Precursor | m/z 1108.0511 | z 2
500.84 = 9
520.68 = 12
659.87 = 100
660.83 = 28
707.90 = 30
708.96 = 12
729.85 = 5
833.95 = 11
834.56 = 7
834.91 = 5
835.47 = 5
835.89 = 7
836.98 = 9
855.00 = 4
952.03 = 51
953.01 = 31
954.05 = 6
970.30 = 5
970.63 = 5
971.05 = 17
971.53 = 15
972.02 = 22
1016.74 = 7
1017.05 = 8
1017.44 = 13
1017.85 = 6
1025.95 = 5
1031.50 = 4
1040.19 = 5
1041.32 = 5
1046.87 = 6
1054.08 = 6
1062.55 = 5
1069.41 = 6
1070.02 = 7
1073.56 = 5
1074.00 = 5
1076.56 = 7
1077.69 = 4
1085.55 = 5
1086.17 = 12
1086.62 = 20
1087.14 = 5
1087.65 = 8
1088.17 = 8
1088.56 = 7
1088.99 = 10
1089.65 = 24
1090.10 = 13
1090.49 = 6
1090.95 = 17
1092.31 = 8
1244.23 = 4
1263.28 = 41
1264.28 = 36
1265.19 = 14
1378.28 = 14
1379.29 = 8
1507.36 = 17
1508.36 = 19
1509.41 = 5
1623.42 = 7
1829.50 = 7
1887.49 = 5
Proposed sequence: unidentified

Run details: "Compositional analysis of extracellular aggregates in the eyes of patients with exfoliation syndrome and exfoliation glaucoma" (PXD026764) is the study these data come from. The specimen is from Homo sapiens. Sample details: material: lens capsule; fraction: 17% acetonitrile elution step. Proteolytic enzyme: trypsin. Setup: Orbitrap Fusion, CID. Fragment m/z values are accurate only to about 0.5.